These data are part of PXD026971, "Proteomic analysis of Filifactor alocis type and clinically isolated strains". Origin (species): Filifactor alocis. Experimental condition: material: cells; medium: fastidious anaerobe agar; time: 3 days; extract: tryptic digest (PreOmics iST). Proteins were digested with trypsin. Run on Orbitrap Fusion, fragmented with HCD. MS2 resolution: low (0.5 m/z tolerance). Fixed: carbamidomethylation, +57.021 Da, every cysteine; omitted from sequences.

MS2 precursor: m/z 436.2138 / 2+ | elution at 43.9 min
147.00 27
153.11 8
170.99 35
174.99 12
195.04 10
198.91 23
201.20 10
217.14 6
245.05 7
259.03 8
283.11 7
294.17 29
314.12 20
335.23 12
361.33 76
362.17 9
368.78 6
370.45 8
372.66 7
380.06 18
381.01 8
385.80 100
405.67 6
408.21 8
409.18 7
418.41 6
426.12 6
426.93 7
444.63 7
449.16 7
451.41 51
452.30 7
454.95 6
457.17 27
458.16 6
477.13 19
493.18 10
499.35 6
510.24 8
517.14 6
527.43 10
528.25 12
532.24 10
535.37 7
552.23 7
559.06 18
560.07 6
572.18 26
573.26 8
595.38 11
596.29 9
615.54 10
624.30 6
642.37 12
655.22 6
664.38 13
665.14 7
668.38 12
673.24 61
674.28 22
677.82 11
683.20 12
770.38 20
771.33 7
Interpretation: TPTDYFK (firm)
Elemental formula: C41H58N8O13
Bond coverage: 6 of 6
From protein: Aminotransferase (HMPREF0389_00493, D6GSD5)
Protein's organism: Filifactor alocis
Peak annotations: [(385.80, "y6^2+"), (673.24, "y5"), (170.99, "a2"), (294.17, "y2"), (457.17, "y3"), (147.00, "y1"), (572.18, "y4"), (198.91, "b2"), (674.28, "y5 isotope"), (770.38, "y6"), (573.26, "y4 isotope"), (771.33, "y6 isotope"), (458.16, "y3 isotope"), (655.22, "y5-18")]